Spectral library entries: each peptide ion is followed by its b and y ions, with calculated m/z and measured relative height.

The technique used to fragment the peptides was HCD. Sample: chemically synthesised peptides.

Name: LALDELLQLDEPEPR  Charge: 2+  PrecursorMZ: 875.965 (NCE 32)
m/z: 175.119 ab: 4 assignment: y(1) | m/z: 185.128 ab: 42 assignment: b(2) | m/z: 272.172 ab: 61 assignment: y(2) | m/z: 298.213 ab: 11 assignment: b(3) | m/z: 413.239 ab: 17 assignment: b(4) |
m/z: 498.267 ab: 82 assignment: y(4) | m/z: 542.282 ab: 46 assignment: b(5) | m/z: 627.310 ab: 68 assignment: y(5) | m/z: 655.366 ab: 35 assignment: b(6) | m/z: 727.362 ab: 1 assignment: y(12)²⁺ |
m/z: 742.337 ab: 60 assignment: y(6) | m/z: 768.450 ab: 7 assignment: b(7) | m/z: 855.421 ab: 68 assignment: y(7) | m/z: 896.509 ab: 8 assignment: b(8) | m/z: 983.479 ab: 100 assignment: y(8) |
m/z: 1009.593 ab: 3 assignment: b(9) | m/z: 1096.563 ab: 97 assignment: y(9) | m/z: 1124.620 ab: 1 assignment: b(10) | m/z: 1209.647 ab: 38 assignment: y(10) | m/z: 1338.690 ab: 19 assignment: y(11) |
m/z: 1453.717 ab: 29 assignment: y(12) | m/z: 1566.801 ab: 8 assignment: y(13) | m/z: 1637.838 ab: 2 assignment: y(14)

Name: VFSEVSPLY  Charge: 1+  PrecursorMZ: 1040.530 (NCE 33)
m/z: 182.081 ab: 3 assignment: y(1) | m/z: 247.144 ab: 30 assignment: b(2) | m/z: 295.165 ab: 31 assignment: y(2) | m/z: 334.176 ab: 25 assignment: b(3) | m/z: 392.218 ab: 100 assignment: y(3) |
m/z: 463.219 ab: 45 assignment: b(4) | m/z: 479.250 ab: 53 assignment: y(4) | m/z: 562.287 ab: 8 assignment: b(5) | m/z: 578.318 ab: 1 assignment: y(5) | m/z: 649.319 ab: 6 assignment: b(6) |
m/z: 707.361 ab: 1 assignment: y(6) | m/z: 746.372 ab: 4 assignment: b(7) | m/z: 794.393 ab: 1 assignment: y(7) | m/z: 859.456 ab: 2 assignment: b(8)

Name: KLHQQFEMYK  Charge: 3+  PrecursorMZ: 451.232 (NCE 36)
m/z: 147.113 ab: 90 assignment: y(1) | m/z: 190.126 ab: 19 assignment: b(3)²⁺ | m/z: 242.186 ab: 10 assignment: b(2) | m/z: 254.156 ab: 29 assignment: b(4)²⁺ | m/z: 310.176 ab: 100 assignment: y(2) |
m/z: 318.185 ab: 11 assignment: b(5)²⁺ | m/z: 379.245 ab: 21 assignment: b(3) | m/z: 391.719 ab: 4 assignment: b(6)²⁺ | m/z: 441.217 ab: 43 assignment: y(3) | m/z: 456.240 ab: 5 assignment: b(7)²⁺ |
m/z: 507.304 ab: 5 assignment: b(4) | m/z: 555.755 ab: 10 assignment: y(8)²⁺ | m/z: 570.259 ab: 28 assignment: y(4) | m/z: 635.362 ab: 5 assignment: b(5) | m/z: 717.328 ab: 23 assignment: y(5) |
m/z: 911.473 ab: 5 assignment: b(7)

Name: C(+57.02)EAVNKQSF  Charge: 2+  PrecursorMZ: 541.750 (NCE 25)
m/z: 166.086 ab: 72 assignment: y(1) | m/z: 253.118 ab: 88 assignment: y(2) | m/z: 290.081 ab: 81 assignment: b(2) | m/z: 361.118 ab: 77 assignment: b(3) | m/z: 381.177 ab: 21 assignment: y(3) |
m/z: 459.211 ab: 47 assignment: b(8)²⁺ | m/z: 460.186 ab: 37 assignment: b(4) | m/z: 623.315 ab: 62 assignment: y(5) | m/z: 702.324 ab: 17 assignment: b(6) | m/z: 722.383 ab: 52 assignment: y(6) |
m/z: 793.420 ab: 100 assignment: y(7) | m/z: 830.383 ab: 59 assignment: b(7) | m/z: 917.415 ab: 27 assignment: b(8)

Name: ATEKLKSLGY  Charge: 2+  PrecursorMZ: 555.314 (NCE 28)
m/z: 173.092 ab: 55 assignment: b(2) | m/z: 182.081 ab: 54 assignment: y(1) | m/z: 239.103 ab: 92 assignment: y(2) | m/z: 302.135 ab: 8 assignment: b(3) | m/z: 352.187 ab: 13 assignment: y(3) |
m/z: 379.724 ab: 3 assignment: b(7)²⁺ | m/z: 404.750 ab: 18 assignment: y(7)²⁺ | m/z: 430.230 ab: 14 assignment: b(4) | m/z: 436.266 ab: 24 assignment: b(8)²⁺ | m/z: 439.219 ab: 16 assignment: y(4) |
m/z: 464.777 ab: 23 assignment: b(9)²⁺ | m/z: 469.271 ab: 51 assignment: y(8)²⁺ | m/z: 519.795 ab: 100 assignment: y(9)²⁺ | m/z: 543.314 ab: 44 assignment: b(5) | m/z: 567.314 ab: 52 assignment: y(5) |
m/z: 671.409 ab: 17 assignment: b(6) | m/z: 680.398 ab: 70 assignment: y(6) | m/z: 758.441 ab: 13 assignment: b(7) | m/z: 808.493 ab: 49 assignment: y(7) | m/z: 871.525 ab: 22 assignment: b(8) |
m/z: 928.546 ab: 11 assignment: b(9) | m/z: 937.535 ab: 44 assignment: y(8) | m/z: 1038.583 ab: 4 assignment: y(9)

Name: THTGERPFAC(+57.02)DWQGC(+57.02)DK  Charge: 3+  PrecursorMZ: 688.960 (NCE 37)
m/z: 147.113 ab: 20 assignment: y(1) | m/z: 239.114 ab: 100 assignment: b(2) | m/z: 262.140 ab: 28 assignment: y(2) | m/z: 340.162 ab: 7 assignment: b(3) | m/z: 341.667 ab: 1 assignment: b(6)²⁺ |
m/z: 390.193 ab: 1 assignment: b(7)²⁺ | m/z: 397.183 ab: 1 assignment: b(4) | m/z: 422.170 ab: 16 assignment: y(3) | m/z: 463.728 ab: 1 assignment: b(8)²⁺ | m/z: 479.192 ab: 40 assignment: y(4) |
m/z: 526.226 ab: 1 assignment: b(5) | m/z: 579.261 ab: 1 assignment: b(10)²⁺ | m/z: 607.250 ab: 7 assignment: y(5) | m/z: 636.775 ab: 5 assignment: b(11)²⁺ | m/z: 682.327 ab: 2 assignment: b(6) |
m/z: 692.276 ab: 1 assignment: y(11)²⁺ | m/z: 729.815 ab: 1 assignment: b(12)²⁺ | m/z: 770.327 ab: 2 assignment: y(12)²⁺ | m/z: 793.330 ab: 13 assignment: y(6) | m/z: 822.355 ab: 1 assignment: b(14)²⁺ |
m/z: 834.848 ab: 1 assignment: y(13)²⁺ | m/z: 863.359 ab: 8 assignment: y(14)²⁺ | m/z: 902.370 ab: 1 assignment: b(15)²⁺ | m/z: 908.357 ab: 4 assignment: y(7) | m/z: 913.883 ab: 14 assignment: y(15)²⁺ |
m/z: 926.448 ab: 1 assignment: b(8) | m/z: 982.412 ab: 1 assignment: y(16)²⁺ | m/z: 997.485 ab: 1 assignment: b(9) | m/z: 1068.387 ab: 3 assignment: y(8) | m/z: 1139.424 ab: 3 assignment: y(9) |
m/z: 1272.543 ab: 4 assignment: b(11) | m/z: 1286.493 ab: 1 assignment: y(10) | m/z: 1383.546 ab: 3 assignment: y(11) | m/z: 1458.622 ab: 1 assignment: b(12)

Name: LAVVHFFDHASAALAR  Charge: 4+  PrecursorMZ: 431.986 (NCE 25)
m/z: 175.119 ab: 3 assignment: y(1) | m/z: 180.124 ab: 1 assignment: y(3)²⁺ | m/z: 185.128 ab: 12 assignment: b(2) | m/z: 246.156 ab: 4 assignment: y(2) | m/z: 260.666 ab: 1 assignment: b(5)²⁺ |
m/z: 284.197 ab: 1 assignment: b(3) | m/z: 356.187 ab: 2 assignment: b(9)³⁺ | m/z: 359.240 ab: 6 assignment: y(3) | m/z: 379.866 ab: 1 assignment: b(10)³⁺ | m/z: 383.265 ab: 1 assignment: b(4) |
m/z: 398.725 ab: 7 assignment: y(8)²⁺ | m/z: 408.877 ab: 2 assignment: b(11)³⁺ | m/z: 430.277 ab: 12 assignment: y(4) | m/z: 432.556 ab: 1 assignment: b(12)³⁺ | m/z: 448.227 ab: 32 assignment: y(12)³⁺ |
m/z: 456.235 ab: 2 assignment: b(13)³⁺ | m/z: 456.238 ab: 2 assignment: y(9)²⁺ | m/z: 481.249 ab: 22 assignment: y(13)³⁺ | m/z: 501.314 ab: 15 assignment: y(5) | m/z: 514.272 ab: 40 assignment: y(14)³⁺ |
m/z: 529.773 ab: 7 assignment: y(10)²⁺ | m/z: 533.777 ab: 4 assignment: b(9)²⁺ | m/z: 537.951 ab: 100 assignment: y(15)³⁺ | m/z: 569.296 ab: 1 assignment: b(10)²⁺ | m/z: 588.346 ab: 41 assignment: y(6) |
m/z: 603.307 ab: 29 assignment: y(11)²⁺ | m/z: 612.812 ab: 1 assignment: b(11)²⁺ | m/z: 648.330 ab: 1 assignment: b(12)²⁺ | m/z: 659.383 ab: 17 assignment: y(7) | m/z: 671.836 ab: 30 assignment: y(12)²⁺ |
m/z: 683.849 ab: 1 assignment: b(13)²⁺ | m/z: 721.370 ab: 13 assignment: y(13)²⁺ | m/z: 770.905 ab: 1 assignment: y(14)²⁺ | m/z: 796.442 ab: 2 assignment: y(8) | m/z: 911.469 ab: 1 assignment: y(9) |
m/z: 929.488 ab: 2 assignment: b(8) | m/z: 1058.538 ab: 2 assignment: y(10) | m/z: 1205.606 ab: 1 assignment: y(11)

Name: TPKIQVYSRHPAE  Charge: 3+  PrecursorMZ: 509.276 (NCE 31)
m/z: 148.060 ab: 16 assignment: y(1) | m/z: 199.108 ab: 10 assignment: b(2) | m/z: 219.098 ab: 10 assignment: y(2) | m/z: 284.676 ab: 4 assignment: b(5)²⁺ | m/z: 316.150 ab: 63 assignment: y(3) |
m/z: 327.203 ab: 5 assignment: b(3) | m/z: 334.211 ab: 3 assignment: b(6)²⁺ | m/z: 348.675 ab: 2 assignment: y(6)²⁺ | m/z: 415.742 ab: 1 assignment: b(7)²⁺ | m/z: 430.206 ab: 6 assignment: y(7)²⁺ |
m/z: 440.287 ab: 5 assignment: b(4) | m/z: 453.209 ab: 2 assignment: y(4) | m/z: 479.741 ab: 3 assignment: y(8)²⁺ | m/z: 537.309 ab: 16 assignment: b(9)²⁺ | m/z: 543.770 ab: 7 assignment: y(9)²⁺ |
m/z: 568.345 ab: 14 assignment: b(5) | m/z: 600.312 ab: 20 assignment: y(10)²⁺ | m/z: 605.838 ab: 100 assignment: b(10)²⁺ | m/z: 609.310 ab: 4 assignment: y(5) | m/z: 654.365 ab: 3 assignment: b(11)²⁺ |
m/z: 664.359 ab: 35 assignment: y(11)²⁺ | m/z: 667.414 ab: 11 assignment: b(6) | m/z: 689.883 ab: 7 assignment: b(12)²⁺ | m/z: 696.342 ab: 25 assignment: y(6) | m/z: 712.886 ab: 19 assignment: y(12)²⁺ |
m/z: 859.406 ab: 19 assignment: y(7) | m/z: 958.474 ab: 5 assignment: y(8) | m/z: 1073.610 ab: 3 assignment: b(9) | m/z: 1086.533 ab: 2 assignment: y(9)

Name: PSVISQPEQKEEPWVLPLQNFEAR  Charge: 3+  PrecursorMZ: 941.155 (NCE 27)
m/z: 175.119 ab: 2 assignment: y(1) | m/z: 185.092 ab: 6 assignment: b(2) | m/z: 246.156 ab: 4 assignment: y(2) | m/z: 284.160 ab: 21 assignment: b(3) | m/z: 375.199 ab: 1 assignment: y(3) |
m/z: 382.688 ab: 1 assignment: y(6)²⁺ | m/z: 397.245 ab: 14 assignment: b(4) | m/z: 484.277 ab: 5 assignment: b(5) | m/z: 487.756 ab: 19 assignment: y(8)²⁺ | m/z: 522.267 ab: 2 assignment: y(4) |
m/z: 544.298 ab: 7 assignment: y(9)²⁺ | m/z: 612.335 ab: 15 assignment: b(6) | m/z: 636.310 ab: 4 assignment: y(5) | m/z: 676.838 ab: 5 assignment: b(12)²⁺ | m/z: 686.872 ab: 1 assignment: y(11)²⁺ |
m/z: 709.388 ab: 1 assignment: b(7) | m/z: 725.365 ab: 5 assignment: b(13)²⁺ | m/z: 735.399 ab: 7 assignment: y(12)²⁺ | m/z: 764.369 ab: 6 assignment: y(6) | m/z: 799.920 ab: 1 assignment: y(13)²⁺ |
m/z: 818.404 ab: 6 assignment: b(14)²⁺ | m/z: 838.430 ab: 2 assignment: b(8) | m/z: 867.938 ab: 11 assignment: b(15)²⁺ | m/z: 877.453 ab: 4 assignment: y(7) | m/z: 924.481 ab: 9 assignment: b(16)²⁺ |
m/z: 928.489 ab: 1 assignment: y(15)²⁺ | m/z: 966.489 ab: 3 assignment: b(9) | m/z: 973.007 ab: 1 assignment: b(17)²⁺ | m/z: 974.505 ab: 100 assignment: y(8) | m/z: 992.518 ab: 1 assignment: y(16)²⁺ |
m/z: 1029.549 ab: 1 assignment: b(18)²⁺ | m/z: 1057.039 ab: 1 assignment: y(17)²⁺ | m/z: 1087.589 ab: 30 assignment: y(9) | m/z: 1093.578 ab: 1 assignment: b(19)²⁺ | m/z: 1094.584 ab: 1 assignment: b(10) |
m/z: 1105.566 ab: 17 assignment: y(18)²⁺ | m/z: 1169.595 ab: 1 assignment: y(19)²⁺ | m/z: 1186.658 ab: 11 assignment: y(10) | m/z: 1213.111 ab: 9 assignment: y(20)²⁺ | m/z: 1223.627 ab: 2 assignment: b(11) |
m/z: 1269.653 ab: 4 assignment: y(21)²⁺ | m/z: 1319.187 ab: 1 assignment: y(22)²⁺ | m/z: 1352.669 ab: 13 assignment: b(12) | m/z: 1362.703 ab: 1 assignment: y(23)²⁺ | m/z: 1372.737 ab: 3 assignment: y(11) |
m/z: 1449.722 ab: 1 assignment: b(13) | m/z: 1469.790 ab: 10 assignment: y(12) | m/z: 1598.833 ab: 1 assignment: y(13) | m/z: 1635.801 ab: 1 assignment: b(14) | m/z: 1727.875 ab: 1 assignment: y(14) |
m/z: 1734.870 ab: 1 assignment: b(15) | m/z: 1847.954 ab: 1 assignment: b(16)

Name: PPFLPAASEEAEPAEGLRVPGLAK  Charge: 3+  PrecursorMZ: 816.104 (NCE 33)
m/z: 147.113 ab: 32 assignment: y(1) | m/z: 195.113 ab: 9 assignment: b(2) | m/z: 218.150 ab: 35 assignment: y(2) | m/z: 331.234 ab: 2 assignment: y(3) | m/z: 342.181 ab: 35 assignment: b(3) |
m/z: 455.265 ab: 71 assignment: b(4) | m/z: 455.795 ab: 9 assignment: y(9)²⁺ | m/z: 485.308 ab: 23 assignment: y(5) | m/z: 552.318 ab: 5 assignment: b(5) | m/z: 584.377 ab: 4 assignment: y(6) |
m/z: 604.362 ab: 100 assignment: y(12)²⁺ | m/z: 623.355 ab: 9 assignment: b(6) | m/z: 668.883 ab: 6 assignment: y(13)²⁺ | m/z: 694.392 ab: 25 assignment: b(7) | m/z: 704.401 ab: 12 assignment: y(14)²⁺ |
m/z: 740.478 ab: 6 assignment: y(7) | m/z: 768.923 ab: 4 assignment: y(15)²⁺ | m/z: 781.424 ab: 12 assignment: b(8) | m/z: 833.444 ab: 5 assignment: y(16)²⁺ | m/z: 876.960 ab: 6 assignment: y(17)²⁺ |
m/z: 910.467 ab: 16 assignment: b(9) | m/z: 910.583 ab: 9 assignment: y(9) | m/z: 912.479 ab: 10 assignment: y(18)²⁺ | m/z: 931.968 ab: 7 assignment: b(18)²⁺ | m/z: 947.997 ab: 6 assignment: y(19)²⁺ |
m/z: 981.502 ab: 10 assignment: b(19)²⁺ | m/z: 996.523 ab: 62 assignment: y(20)²⁺ | m/z: 1039.510 ab: 20 assignment: b(10) | m/z: 1053.066 ab: 9 assignment: y(21)²⁺ | m/z: 1058.539 ab: 5 assignment: b(21)²⁺ |
m/z: 1115.081 ab: 9 assignment: b(22)²⁺ | m/z: 1150.600 ab: 11 assignment: b(23)²⁺ | m/z: 1175.126 ab: 5 assignment: y(23)²⁺ | m/z: 1207.716 ab: 67 assignment: y(12) | m/z: 1239.589 ab: 25 assignment: b(12) |
m/z: 1336.758 ab: 9 assignment: y(13) | m/z: 1407.795 ab: 7 assignment: y(14)

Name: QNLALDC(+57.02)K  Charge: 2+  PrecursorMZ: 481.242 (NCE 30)
m/z: 147.113 ab: 18 assignment: y(1) | m/z: 243.109 ab: 14 assignment: b(2) | m/z: 307.143 ab: 100 assignment: y(2) | m/z: 356.193 ab: 6 assignment: b(3) | m/z: 360.191 ab: 1 assignment: y(6)²⁺ |
m/z: 422.170 ab: 42 assignment: y(3) | m/z: 427.230 ab: 3 assignment: b(4) | m/z: 535.254 ab: 53 assignment: y(4) | m/z: 606.292 ab: 63 assignment: y(5) | m/z: 719.376 ab: 34 assignment: y(6) |
m/z: 815.372 ab: 2 assignment: b(7) | m/z: 833.419 ab: 7 assignment: y(7)

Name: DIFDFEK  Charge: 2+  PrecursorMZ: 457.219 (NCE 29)
m/z: 147.113 ab: 11 assignment: y(1) | m/z: 229.118 ab: 15 assignment: b(2) | m/z: 276.155 ab: 11 assignment: y(2) | m/z: 343.163 ab: 2 assignment: y(5)²⁺ | m/z: 399.705 ab: 1 assignment: y(6)²⁺ |
m/z: 423.224 ab: 26 assignment: y(3) | m/z: 538.251 ab: 19 assignment: y(4) | m/z: 685.319 ab: 100 assignment: y(5) | m/z: 798.403 ab: 1 assignment: y(6)